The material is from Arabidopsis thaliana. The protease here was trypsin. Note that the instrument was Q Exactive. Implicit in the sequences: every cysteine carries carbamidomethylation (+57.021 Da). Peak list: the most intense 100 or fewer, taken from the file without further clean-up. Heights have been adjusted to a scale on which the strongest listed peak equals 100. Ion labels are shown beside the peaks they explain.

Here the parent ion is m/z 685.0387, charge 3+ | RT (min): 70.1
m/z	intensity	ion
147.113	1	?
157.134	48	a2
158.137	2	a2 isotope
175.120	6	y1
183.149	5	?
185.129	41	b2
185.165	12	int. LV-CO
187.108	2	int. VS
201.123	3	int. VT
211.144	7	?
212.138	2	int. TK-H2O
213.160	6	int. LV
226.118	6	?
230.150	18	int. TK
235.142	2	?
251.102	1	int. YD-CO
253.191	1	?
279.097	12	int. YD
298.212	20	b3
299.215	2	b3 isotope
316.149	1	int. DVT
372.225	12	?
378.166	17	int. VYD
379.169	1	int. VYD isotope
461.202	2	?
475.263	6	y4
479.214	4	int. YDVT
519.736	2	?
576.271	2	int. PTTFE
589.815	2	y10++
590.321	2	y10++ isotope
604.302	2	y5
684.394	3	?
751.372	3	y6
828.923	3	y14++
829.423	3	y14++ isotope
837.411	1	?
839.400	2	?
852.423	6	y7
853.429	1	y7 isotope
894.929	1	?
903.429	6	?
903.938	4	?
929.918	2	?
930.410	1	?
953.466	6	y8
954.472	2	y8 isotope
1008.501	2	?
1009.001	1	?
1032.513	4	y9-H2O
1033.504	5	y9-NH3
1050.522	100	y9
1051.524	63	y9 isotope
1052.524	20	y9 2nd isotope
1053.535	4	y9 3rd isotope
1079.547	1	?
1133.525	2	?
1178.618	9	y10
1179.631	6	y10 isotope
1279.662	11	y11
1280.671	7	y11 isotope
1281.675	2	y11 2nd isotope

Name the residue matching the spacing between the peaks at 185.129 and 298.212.
The two peaks differ by 113.083; this matches leucine or isoleucine (L/I), residue mass 113.084.

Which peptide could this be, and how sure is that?
ALLVYDVTKPTTFENVSR
Conf.: very high
Also possible: none in contention

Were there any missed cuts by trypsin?
There are none.

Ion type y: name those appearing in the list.
y1, y4, y5, y6, y7, y8, y9, y10, y11 and y14.